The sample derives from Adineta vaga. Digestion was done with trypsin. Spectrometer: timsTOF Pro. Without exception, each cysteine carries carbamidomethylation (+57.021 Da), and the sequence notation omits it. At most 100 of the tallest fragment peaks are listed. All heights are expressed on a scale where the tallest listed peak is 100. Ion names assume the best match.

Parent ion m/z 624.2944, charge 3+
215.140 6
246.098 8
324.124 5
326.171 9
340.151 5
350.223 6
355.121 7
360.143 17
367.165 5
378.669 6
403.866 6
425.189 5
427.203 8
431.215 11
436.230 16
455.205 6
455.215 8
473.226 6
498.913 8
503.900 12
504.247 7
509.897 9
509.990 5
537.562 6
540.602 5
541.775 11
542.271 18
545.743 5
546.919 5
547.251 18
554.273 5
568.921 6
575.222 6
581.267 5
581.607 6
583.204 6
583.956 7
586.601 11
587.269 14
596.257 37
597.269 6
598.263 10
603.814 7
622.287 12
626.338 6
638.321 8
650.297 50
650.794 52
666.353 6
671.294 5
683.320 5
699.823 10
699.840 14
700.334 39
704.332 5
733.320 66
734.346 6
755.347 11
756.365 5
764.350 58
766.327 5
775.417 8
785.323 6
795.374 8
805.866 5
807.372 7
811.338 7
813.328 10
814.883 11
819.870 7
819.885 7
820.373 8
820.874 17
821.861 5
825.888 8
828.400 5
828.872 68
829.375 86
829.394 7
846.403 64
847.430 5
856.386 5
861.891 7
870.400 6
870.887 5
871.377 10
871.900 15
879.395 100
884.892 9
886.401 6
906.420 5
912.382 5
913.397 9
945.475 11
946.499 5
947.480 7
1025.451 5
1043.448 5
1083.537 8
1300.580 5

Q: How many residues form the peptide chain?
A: A total of 15 residues.

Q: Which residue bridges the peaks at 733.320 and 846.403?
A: Observed 113.083, residue mass 113.084, matched to leucine or isoleucine (L/I).

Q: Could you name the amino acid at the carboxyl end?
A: Arginine, written R.

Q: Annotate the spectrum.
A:
m/z 215.140: b2
m/z 326.171: b3-H2O
m/z 355.121: int GCH
m/z 360.143: int TQ(deam)E
m/z 367.165: y5(2+)
m/z 436.230: y3
m/z 455.215: b4-H2O
m/z 473.226: b4
m/z 541.775: y8(2+)
m/z 554.273: b5-H2O
m/z 586.601: y14(3+)
m/z 596.257: y4
m/z 638.321: b11(2+)
m/z 650.297: y10(2+)
m/z 650.794: y10(2+) 13C
m/z 699.823: y11(2+)
m/z 733.320: y5
m/z 755.347: y12-H2O(2+)
m/z 764.350: y12(2+)
m/z 819.870: y13-H2O(2+)
m/z 820.373: y13-H2O(2+) 13C
m/z 828.872: y13(2+)
m/z 829.375: y6-NH3
m/z 846.403: y6
m/z 870.400: y14-H2O(2+)
m/z 870.887: y14-NH3(2+)
m/z 879.395: y14(2+)
m/z 945.475: y7

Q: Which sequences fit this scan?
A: ITQ(deam)EVGCHVIHCFNR (confidence 0.99)